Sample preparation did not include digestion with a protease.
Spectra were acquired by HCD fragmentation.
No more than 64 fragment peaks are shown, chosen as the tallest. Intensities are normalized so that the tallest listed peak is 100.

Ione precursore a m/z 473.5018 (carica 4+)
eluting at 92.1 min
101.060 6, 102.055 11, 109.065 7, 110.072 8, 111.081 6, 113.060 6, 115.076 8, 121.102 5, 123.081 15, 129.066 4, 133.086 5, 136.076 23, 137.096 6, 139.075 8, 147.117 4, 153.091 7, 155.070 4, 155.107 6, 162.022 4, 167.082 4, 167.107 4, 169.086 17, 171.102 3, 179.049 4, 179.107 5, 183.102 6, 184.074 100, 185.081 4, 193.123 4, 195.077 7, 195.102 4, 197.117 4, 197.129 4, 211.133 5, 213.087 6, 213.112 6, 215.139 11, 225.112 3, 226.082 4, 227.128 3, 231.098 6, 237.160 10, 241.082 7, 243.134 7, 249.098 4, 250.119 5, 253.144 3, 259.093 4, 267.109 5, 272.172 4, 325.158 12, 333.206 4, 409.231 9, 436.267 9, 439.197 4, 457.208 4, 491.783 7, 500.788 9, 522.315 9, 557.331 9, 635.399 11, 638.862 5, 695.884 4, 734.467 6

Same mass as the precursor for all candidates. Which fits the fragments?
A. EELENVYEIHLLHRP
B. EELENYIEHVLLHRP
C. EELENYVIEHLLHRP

Candidate B. Matched b and y ion counts: 7 for A, 11 for B and 8 for C.

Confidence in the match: 0.99
Ion assignments: 136.076 -> imm(Y), 635.399 -> y5, 102.055 -> a1, 436.267 -> y7++, 409.231 -> y3, 500.788 -> y8++, 557.331 -> y9++, 522.315 -> y4, 110.072 -> imm(H), 241.082 -> b2-H2O, 491.783 -> y8-H2O++, 231.098 -> a2, 734.467 -> y6, 638.862 -> y10++, 695.884 -> y11++, 272.172 -> y2, 259.093 -> b2